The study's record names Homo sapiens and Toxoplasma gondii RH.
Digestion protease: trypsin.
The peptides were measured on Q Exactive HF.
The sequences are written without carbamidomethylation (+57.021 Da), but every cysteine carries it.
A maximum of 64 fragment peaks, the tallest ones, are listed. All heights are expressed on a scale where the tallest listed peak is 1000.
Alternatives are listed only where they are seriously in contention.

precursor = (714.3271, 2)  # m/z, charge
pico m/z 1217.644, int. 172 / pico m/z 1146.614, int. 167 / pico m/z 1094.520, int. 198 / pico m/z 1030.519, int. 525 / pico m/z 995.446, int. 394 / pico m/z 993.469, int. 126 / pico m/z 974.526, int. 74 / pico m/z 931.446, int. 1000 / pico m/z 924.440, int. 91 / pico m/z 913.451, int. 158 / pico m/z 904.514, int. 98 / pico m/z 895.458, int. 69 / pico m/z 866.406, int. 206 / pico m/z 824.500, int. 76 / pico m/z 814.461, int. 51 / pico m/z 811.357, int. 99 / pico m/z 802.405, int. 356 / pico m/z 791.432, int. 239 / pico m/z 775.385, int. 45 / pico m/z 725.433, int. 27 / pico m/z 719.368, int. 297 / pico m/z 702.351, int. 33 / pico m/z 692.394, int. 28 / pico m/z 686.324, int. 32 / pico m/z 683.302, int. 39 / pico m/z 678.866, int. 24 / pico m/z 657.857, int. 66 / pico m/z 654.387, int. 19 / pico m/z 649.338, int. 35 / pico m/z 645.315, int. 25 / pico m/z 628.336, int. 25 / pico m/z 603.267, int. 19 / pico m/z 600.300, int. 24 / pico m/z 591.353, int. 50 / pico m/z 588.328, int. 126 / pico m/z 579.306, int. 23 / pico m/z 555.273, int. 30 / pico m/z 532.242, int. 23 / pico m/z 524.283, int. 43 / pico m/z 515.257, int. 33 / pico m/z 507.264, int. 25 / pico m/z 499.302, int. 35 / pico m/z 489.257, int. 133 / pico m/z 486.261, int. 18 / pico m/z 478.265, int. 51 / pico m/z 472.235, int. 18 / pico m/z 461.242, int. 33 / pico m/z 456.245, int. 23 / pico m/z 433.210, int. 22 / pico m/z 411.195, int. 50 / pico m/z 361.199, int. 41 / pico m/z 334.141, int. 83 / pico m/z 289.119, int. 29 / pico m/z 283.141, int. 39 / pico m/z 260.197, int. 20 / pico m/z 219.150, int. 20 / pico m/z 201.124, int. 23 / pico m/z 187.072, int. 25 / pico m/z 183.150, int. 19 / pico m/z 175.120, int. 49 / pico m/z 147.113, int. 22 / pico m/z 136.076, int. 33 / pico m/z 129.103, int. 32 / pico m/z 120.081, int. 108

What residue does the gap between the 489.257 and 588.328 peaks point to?
Observed difference: 99.071. Matching residue: valine (V). Residue mass: 99.068.

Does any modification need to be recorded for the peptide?
Yes, the peptide has oxidation on M6.

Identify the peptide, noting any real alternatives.
DAFVEM(+15.99)MVQWR 99%

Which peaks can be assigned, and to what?
120.081  imm(F)
175.120  y1+
187.072  b2+
334.141  b3+
361.199  y2+
433.210  b4+
472.235  y3-NH3+
489.257  y3+
588.328  y4+
719.368  y5+
802.405  y6-CH4SO+
866.406  y6+
931.446  y7-CH4SO+
995.446  y7+
1030.519  y8-CH4SO+
1094.520  y8+

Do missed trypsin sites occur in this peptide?
Missed cleavages: none.

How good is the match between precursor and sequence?
Since the calculated m/z is 714.3259, the error works out to +1.6 ppm.

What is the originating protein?
Anonymous antigen-1 (TGVEG_312630, A0A125YHE8, Toxoplasma gondii), residues 2622 to 2632; number of other genes with the same peptide: 1.